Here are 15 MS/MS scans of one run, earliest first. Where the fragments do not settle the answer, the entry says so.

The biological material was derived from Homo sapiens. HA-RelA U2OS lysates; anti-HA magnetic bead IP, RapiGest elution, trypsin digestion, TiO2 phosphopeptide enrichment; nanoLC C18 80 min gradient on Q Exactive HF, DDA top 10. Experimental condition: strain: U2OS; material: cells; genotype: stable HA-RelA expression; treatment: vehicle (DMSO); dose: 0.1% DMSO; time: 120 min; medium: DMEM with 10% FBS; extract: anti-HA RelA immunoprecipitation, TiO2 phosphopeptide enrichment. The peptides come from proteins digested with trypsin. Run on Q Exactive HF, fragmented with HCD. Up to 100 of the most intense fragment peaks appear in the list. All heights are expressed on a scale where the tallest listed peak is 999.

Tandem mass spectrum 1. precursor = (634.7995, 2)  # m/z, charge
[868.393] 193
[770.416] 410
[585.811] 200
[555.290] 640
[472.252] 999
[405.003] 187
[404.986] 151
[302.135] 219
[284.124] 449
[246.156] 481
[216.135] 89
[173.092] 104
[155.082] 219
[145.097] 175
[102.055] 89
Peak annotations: 246.156 -> y(2)+, 472.252 -> y(4)+, 868.393 -> y(7)+, 173.092 -> b(2)+, 302.135 -> b(3)+, 555.290 -> y(5)-H3PO4+, 770.416 -> y(7)-H3PO4+, 155.082 -> b(2)-H2O+, 284.124 -> b(3)-H2O+, 145.097 -> a(2)+, 585.811 -> p-H3PO4++, 216.135 -> internal SK, 102.055 -> imm E
Peptide call: ATEVSKT(ph)PEAR - almost certain

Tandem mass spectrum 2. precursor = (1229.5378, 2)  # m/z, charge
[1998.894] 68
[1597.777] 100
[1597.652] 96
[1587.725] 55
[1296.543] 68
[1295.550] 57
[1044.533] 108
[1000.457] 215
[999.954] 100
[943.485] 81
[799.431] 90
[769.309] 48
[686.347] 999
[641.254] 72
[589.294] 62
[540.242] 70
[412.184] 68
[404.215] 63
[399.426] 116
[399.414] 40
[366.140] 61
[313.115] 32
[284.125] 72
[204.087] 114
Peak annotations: 404.215 -> y(3)+, 589.294 -> y(5)+, 686.347 -> y(6)+, 799.431 -> y(7)+, 943.485 -> y(9)+, 1044.533 -> y(10)+, 1587.725 -> y(15)+, 1998.894 -> y(19)+, 999.954 -> y(19)++, 284.125 -> internal PGE, 412.184 -> internal QPGE, 540.242 -> internal PGQQE, 641.254 -> internal PGEQND, 1000.457 -> y(19)++ iso1
Peptide call: EDSQPGEQNDQGETGSLPGQQEK - highly likely

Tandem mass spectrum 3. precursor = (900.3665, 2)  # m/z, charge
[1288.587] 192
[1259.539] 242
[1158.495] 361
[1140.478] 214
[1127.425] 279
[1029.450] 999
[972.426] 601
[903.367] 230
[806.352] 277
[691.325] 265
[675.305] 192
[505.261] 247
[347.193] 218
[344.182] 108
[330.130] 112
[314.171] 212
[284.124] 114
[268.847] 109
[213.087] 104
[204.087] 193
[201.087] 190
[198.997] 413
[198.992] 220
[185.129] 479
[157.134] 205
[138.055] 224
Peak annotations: 347.193 -> y(3)+, 505.261 -> y(5)+, 691.325 -> y(7)+, 806.352 -> y(8)+, 1127.425 -> y(11)+, 185.129 -> b(2)+, 314.171 -> b(3)+, 972.426 -> y(10)-H3PO4+, 1029.450 -> y(11)-H3PO4+, 1158.495 -> y(12)-H3PO4+, 1259.539 -> y(13)-H3PO4+, 157.134 -> a(2)+, 201.087 -> internal AE, 284.124 -> internal EGP, 330.130 -> internal AEE
Peptide call: LAEETEGPS(ph)DGESAAEK - almost certain

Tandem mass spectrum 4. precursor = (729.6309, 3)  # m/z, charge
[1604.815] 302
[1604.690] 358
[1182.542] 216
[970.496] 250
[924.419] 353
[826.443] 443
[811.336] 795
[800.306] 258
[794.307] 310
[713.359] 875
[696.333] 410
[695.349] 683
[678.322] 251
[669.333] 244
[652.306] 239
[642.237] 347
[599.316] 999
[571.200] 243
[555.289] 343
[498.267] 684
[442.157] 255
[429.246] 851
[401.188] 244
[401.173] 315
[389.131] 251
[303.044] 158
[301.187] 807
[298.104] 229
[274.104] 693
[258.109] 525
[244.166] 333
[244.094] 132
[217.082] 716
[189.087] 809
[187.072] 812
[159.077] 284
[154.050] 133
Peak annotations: 244.166 -> y(2)+, 301.187 -> y(3)+, 429.246 -> y(5)+, 811.336 -> y(8)+, 924.419 -> y(9)+, 217.082 -> b(2)+, 274.104 -> b(3)+, 498.267 -> y(6)-H3PO4+, 599.316 -> y(7)-H3PO4+, 713.359 -> y(8)-H3PO4+, 794.307 -> y(8)-NH3+, 826.443 -> y(9)-H3PO4+, 970.496 -> y(11)-H3PO4+, 442.157 -> b(5)-H2O+, 571.200 -> b(6)-H2O+, 642.237 -> b(7)-H2O+, 800.306 -> b(9)-H2O+, 189.087 -> a(2)+, 159.077 -> internal AS, 187.072 -> internal EG, 244.094 -> internal GEG, 258.109 -> internal GEA, 389.131 -> internal SADD
Peptide call: SEGEGEAASADDGSLNTS(ph)GAGPK - highly likely

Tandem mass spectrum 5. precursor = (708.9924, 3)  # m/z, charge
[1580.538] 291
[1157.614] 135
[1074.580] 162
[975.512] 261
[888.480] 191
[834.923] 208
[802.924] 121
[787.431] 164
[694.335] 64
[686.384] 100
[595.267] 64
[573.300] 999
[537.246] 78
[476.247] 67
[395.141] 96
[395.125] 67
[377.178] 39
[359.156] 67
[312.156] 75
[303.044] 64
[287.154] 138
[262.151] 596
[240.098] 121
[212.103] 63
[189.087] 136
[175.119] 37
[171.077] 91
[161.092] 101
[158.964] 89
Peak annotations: 175.119 -> y(1)+, 262.151 -> y(2)+, 377.178 -> y(3)+, 476.247 -> y(4)+, 573.300 -> y(5)+, 287.154 -> y(5)++, 686.384 -> y(6)+, 787.431 -> y(7)+, 888.480 -> y(8)+, 975.512 -> y(9)+, 1074.580 -> y(10)+, 834.923 -> y(15)++, 189.087 -> b(2)+, 1157.614 -> y(11)-CH4SO+, 802.924 -> y(15)-CH4SO++, 171.077 -> b(2)-H2O+, 359.156 -> b(4)-H3PO4+, 161.092 -> a(2)+, 212.103 -> internal PN, 312.156 -> internal PVD, 595.267 -> internal PNVHM(ox), 694.335 -> internal PNVHM(ox)V
Peptide call: STST(ph)PNVHM(ox)VSTTLPVDSR - about even; else STS(ph)TPNVHM(ox)VSTTLPVDSR - less likely; else S(ph)TSTPNVHM(ox)VSTTLPVDSR - less likely
The site of the modification is ambiguous.

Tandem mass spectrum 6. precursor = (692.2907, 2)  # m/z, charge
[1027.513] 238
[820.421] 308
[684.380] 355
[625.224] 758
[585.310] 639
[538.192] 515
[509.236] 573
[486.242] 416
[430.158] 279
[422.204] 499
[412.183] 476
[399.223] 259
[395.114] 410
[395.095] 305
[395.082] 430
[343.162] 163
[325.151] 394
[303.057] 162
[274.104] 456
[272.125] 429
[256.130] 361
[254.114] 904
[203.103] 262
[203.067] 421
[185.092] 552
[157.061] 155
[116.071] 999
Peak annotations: 116.071 -> y(1)+, 203.103 -> y(2)+, 538.192 -> y(5)+, 625.224 -> y(6)+, 203.067 -> b(2)+, 274.104 -> b(3)+, 185.092 -> y(2)-H2O+, 272.125 -> y(3)-H3PO4+, 343.162 -> y(4)-H3PO4+, 430.158 -> b(5)-H2O+, 256.130 -> internal SPA, 399.223 -> internal SPTI
Peptide call: SDASSPTISPAS(ph)SP - about even; else SDASSPTISPASS(ph)P - less likely
The site of the modification is ambiguous.

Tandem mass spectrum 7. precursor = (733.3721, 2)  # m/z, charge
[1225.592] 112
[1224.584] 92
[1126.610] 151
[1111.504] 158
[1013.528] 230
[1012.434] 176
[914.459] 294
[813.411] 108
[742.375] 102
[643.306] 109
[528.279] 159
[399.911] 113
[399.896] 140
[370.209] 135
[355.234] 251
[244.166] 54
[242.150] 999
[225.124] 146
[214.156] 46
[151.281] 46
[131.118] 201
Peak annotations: 244.166 -> y(2)+, 1012.434 -> y(10)+, 1111.504 -> y(11)+, 1224.584 -> y(12)+, 242.150 -> b(2)+, 355.234 -> b(3)+, 370.209 -> y(4)-H3PO4+, 528.279 -> y(6)-H3PO4+, 643.306 -> y(7)-H3PO4+, 742.375 -> y(8)-H3PO4+, 813.411 -> y(9)-H3PO4+, 914.459 -> y(10)-H3PO4+, 1013.528 -> y(11)-H3PO4+, 1126.610 -> y(12)-H3PO4+, 225.124 -> b(2)-NH3+, 214.156 -> a(2)+, 1225.592 -> y(12)+ iso1
Peptide call: IQIVTAVDASGS(ph)PK - highly likely; else IQIVTAVDAS(ph)GSPK - less likely
The site of the modification is ambiguous.

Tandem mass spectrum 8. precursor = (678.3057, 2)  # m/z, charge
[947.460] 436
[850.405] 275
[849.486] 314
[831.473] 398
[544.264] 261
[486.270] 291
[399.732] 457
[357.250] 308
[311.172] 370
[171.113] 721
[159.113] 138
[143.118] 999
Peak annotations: 357.250 -> y(3)+, 850.405 -> y(7)+, 947.460 -> y(8)+, 171.113 -> b(2)+, 849.486 -> y(8)-H3PO4+, 544.264 -> y(10)-H3PO4++, 311.172 -> b(4)-H3PO4+, 143.118 -> a(2)+
Peptide call: GIGT(ph)PPNTT(ph)PIK - more likely than not; else GIGT(ph)PPNT(ph)TPIK - less likely
The site of the modification is ambiguous.

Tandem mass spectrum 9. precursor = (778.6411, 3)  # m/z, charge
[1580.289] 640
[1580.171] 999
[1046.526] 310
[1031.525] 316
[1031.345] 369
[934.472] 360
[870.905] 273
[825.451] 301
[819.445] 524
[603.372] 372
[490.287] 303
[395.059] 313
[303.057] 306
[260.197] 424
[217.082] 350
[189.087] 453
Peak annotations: 260.197 -> y(2)+, 490.287 -> y(4)+, 603.372 -> y(5)+, 819.445 -> y(7)+, 934.472 -> y(8)+, 1031.525 -> y(9)+, 217.082 -> b(2)+, 1031.345 -> b(9)-H3PO4+, 189.087 -> a(2)+
Peptide call: DTYS(ph)DRS(ph)GSSSPDSEITELK - less likely; else DTYS(ph)DRSGSSS(ph)PDSEITELK - less likely; else DTY(ph)SDRSGSSS(ph)PDSEITELK - less likely; else DTYS(ph)DRSGS(ph)SSPDSEITELK - less likely
The site of the modification is ambiguous.

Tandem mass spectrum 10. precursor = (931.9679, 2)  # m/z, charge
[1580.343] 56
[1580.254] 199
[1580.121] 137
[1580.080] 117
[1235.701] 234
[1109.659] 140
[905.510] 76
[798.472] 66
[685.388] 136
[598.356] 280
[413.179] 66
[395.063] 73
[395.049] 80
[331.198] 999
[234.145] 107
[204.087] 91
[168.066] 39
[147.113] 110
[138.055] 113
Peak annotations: 147.113 -> y(1)+, 234.145 -> y(2)+, 331.198 -> y(3)+, 598.356 -> y(6)+, 685.388 -> y(7)+, 798.472 -> y(8)+, 1109.659 -> y(11)+, 1235.701 -> y(13)-H3PO4+, 413.179 -> b(5)-H2O+
Peptide call: GGTSQVGS(ph)PTLLSPAVPSK - highly likely

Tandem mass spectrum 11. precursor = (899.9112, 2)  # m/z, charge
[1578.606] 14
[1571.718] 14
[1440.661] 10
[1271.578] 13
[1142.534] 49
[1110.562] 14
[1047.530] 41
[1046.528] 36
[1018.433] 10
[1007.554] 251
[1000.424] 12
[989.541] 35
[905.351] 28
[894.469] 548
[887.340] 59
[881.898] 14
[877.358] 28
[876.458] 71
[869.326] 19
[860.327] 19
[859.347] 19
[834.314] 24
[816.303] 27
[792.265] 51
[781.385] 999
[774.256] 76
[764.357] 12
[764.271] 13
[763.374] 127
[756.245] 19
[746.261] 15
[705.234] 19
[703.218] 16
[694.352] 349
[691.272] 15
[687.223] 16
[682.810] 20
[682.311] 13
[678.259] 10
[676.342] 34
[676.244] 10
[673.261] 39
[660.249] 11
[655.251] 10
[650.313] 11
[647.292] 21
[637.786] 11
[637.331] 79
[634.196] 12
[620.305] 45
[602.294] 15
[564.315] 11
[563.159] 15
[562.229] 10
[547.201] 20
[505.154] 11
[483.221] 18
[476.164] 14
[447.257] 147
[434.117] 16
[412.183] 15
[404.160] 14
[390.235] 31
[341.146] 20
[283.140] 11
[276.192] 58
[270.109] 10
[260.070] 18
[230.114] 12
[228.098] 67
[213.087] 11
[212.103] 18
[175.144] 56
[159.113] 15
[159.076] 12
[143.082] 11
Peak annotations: 781.385 -> y(6)+, 894.469 -> y(7)+, 834.314 -> b(7)+, 905.351 -> b(8)+, 1018.433 -> b(9)+, 763.374 -> y(6)-H2O+, 764.357 -> y(6)-NH3+, 876.458 -> y(7)-H2O+, 816.303 -> b(7)-H2O+, 887.340 -> b(8)-H2O+, 1000.424 -> b(9)-H2O+, 877.358 -> a(8)+
Peptide call: (pyro)-QGT(ph)EAQRALDEFRSK - about even

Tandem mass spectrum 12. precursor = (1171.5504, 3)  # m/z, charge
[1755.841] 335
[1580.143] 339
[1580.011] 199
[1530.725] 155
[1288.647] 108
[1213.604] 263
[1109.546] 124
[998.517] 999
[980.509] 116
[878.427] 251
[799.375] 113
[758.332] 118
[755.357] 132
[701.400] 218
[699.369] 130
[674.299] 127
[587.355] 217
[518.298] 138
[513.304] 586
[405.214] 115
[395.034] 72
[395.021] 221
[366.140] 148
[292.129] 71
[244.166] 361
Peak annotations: 244.166 -> y(2)+, 513.304 -> y(5)+, 699.369 -> y(7)+, 998.517 -> y(10)+, 1213.604 -> y(12)+, 1530.725 -> y(15)+, 1755.841 -> y(17)+, 878.427 -> y(17)++, 674.299 -> b(6)+, 980.509 -> y(10)-H2O+, 1109.546 -> y(11)-NH3+
Peptide call: SQEELSPS(ph)PPLLNPSTPQSTESQPTTGEPATPK - more likely than not; else SQEELSPSPPLLNPS(ph)TPQSTESQPTTGEPATPK - less likely; else SQEELSPSPPLLNPST(ph)PQSTESQPTTGEPATPK - less likely
The site of the modification is ambiguous.

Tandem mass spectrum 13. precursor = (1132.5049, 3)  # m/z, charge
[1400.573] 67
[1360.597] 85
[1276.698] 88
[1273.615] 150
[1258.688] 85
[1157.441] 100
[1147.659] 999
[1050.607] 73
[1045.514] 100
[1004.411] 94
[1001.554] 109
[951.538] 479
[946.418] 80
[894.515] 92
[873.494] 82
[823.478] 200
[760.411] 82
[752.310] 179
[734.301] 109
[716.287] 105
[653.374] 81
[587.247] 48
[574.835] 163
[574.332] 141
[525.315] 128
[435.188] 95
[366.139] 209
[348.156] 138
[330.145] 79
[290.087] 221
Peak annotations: 525.315 -> y(4)+, 653.374 -> y(5)+, 823.478 -> y(7)+, 894.515 -> y(8)+, 951.538 -> y(9)+, 1050.607 -> y(10)+, 1147.659 -> y(11)+, 574.332 -> y(11)++, 1276.698 -> y(12)+, 348.156 -> b(3)+, 435.188 -> b(4)+, 752.310 -> b(7)+, 1258.688 -> y(12)-H2O+, 1045.514 -> y(20)-NH3++, 1273.615 -> y(24)-H3PO4++, 330.145 -> b(3)-H2O+, 734.301 -> b(7)-H2O+, 574.835 -> y(11)++ iso1
Peptide call: SPYSSTEPLC(cam)S(ph)PSESDSDLEPVGAGIQHLQK - about even; else SPYSSTEPLC(cam)SPSESDS(ph)DLEPVGAGIQHLQK - less likely; else SPYSSTEPLC(cam)SPSES(ph)DSDLEPVGAGIQHLQK - less likely; else SPYSSTEPLC(cam)SPS(ph)ESDSDLEPVGAGIQHLQK - less likely
The site of the modification is ambiguous.

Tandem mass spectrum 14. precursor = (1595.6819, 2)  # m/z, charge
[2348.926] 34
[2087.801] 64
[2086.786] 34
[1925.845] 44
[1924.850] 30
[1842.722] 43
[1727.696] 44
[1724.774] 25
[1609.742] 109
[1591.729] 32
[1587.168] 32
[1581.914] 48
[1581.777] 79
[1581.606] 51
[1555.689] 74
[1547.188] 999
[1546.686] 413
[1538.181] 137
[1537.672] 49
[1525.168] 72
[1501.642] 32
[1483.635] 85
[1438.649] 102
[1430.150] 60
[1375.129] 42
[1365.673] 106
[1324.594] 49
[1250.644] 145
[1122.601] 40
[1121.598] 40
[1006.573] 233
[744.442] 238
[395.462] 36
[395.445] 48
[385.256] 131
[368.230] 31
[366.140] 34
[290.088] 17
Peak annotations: 385.256 -> y(3)+, 744.442 -> y(6)+, 1006.573 -> y(8)+, 1121.598 -> y(9)+, 1250.644 -> y(10)+, 1365.673 -> y(11)+, 1609.742 -> y(13)+, 1724.774 -> y(14)+, 1924.850 -> y(16)+, 1581.606 -> b(15)+, 368.230 -> y(3)-NH3+, 1591.729 -> y(13)-H2O+, 1324.594 -> y(24)-H3PO4++, 1438.649 -> y(26)-H3PO4++, 1483.635 -> b(15)-H3PO4+, 1727.696 -> b(17)-H3PO4+, 1842.722 -> b(18)-H3PO4+, 2086.786 -> b(20)-H3PO4+, 2348.926 -> b(22)-H3PO4+, 1546.686 -> p-H3PO4++, 1587.168 -> p-NH3++, 1122.601 -> y(9)+ iso1, 1547.188 -> p-H3PO4++ iso1, 1925.845 -> y(16)+ iso1, 2087.801 -> b(20)-H3PO4+ iso1
Peptide call: TDEVPAGGS(ph)RSEAEDEDDEDYVPYVPLR - about even; else TDEVPAGGSRS(ph)EAEDEDDEDYVPYVPLR - about even
The site of the modification is ambiguous.

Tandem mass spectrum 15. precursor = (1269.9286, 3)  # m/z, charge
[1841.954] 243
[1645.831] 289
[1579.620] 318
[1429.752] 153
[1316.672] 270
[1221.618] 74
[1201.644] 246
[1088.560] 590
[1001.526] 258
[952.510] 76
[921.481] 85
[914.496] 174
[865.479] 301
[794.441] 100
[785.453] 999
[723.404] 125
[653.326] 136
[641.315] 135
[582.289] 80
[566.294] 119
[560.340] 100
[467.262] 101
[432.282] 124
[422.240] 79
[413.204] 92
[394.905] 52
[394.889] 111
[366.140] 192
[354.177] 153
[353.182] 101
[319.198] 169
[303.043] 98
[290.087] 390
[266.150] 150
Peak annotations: 319.198 -> y(3)+, 432.282 -> y(4)+, 560.340 -> y(5)+, 785.453 -> y(7)+, 914.496 -> y(8)+, 1001.526 -> y(9)+, 1088.560 -> y(10)+, 1201.644 -> y(11)+, 1316.672 -> y(12)+, 1429.752 -> y(13)+, 1645.831 -> y(15)+, 1841.954 -> y(17)+, 921.481 -> y(17)++, 723.404 -> b(8)+, 794.441 -> b(9)+, 865.479 -> b(10)+, 952.510 -> b(11)+, 266.150 -> internal PPA, 353.182 -> internal SPPA, 354.177 -> internal PQQ, 413.204 -> internal PVSE, 422.240 -> internal PQPV, 467.262 -> internal PQQL, 641.315 -> internal PVSELD
Peptide call: LVSPPASAAASSPSSS(ph)PS(ph)PQPVSELDLSSEPQQLTAK - less likely; else LVSPPASAAASS(ph)PSSSPS(ph)PQPVSELDLSSEPQQLTAK - less likely; else LVSPPASAAASS(ph)PSSS(ph)PSPQPVSELDLSSEPQQLTAK - less likely; else LVSPPASAAASSPSS(ph)SPS(ph)PQPVSELDLSSEPQQLTAK - less likely
The site of the modification is ambiguous.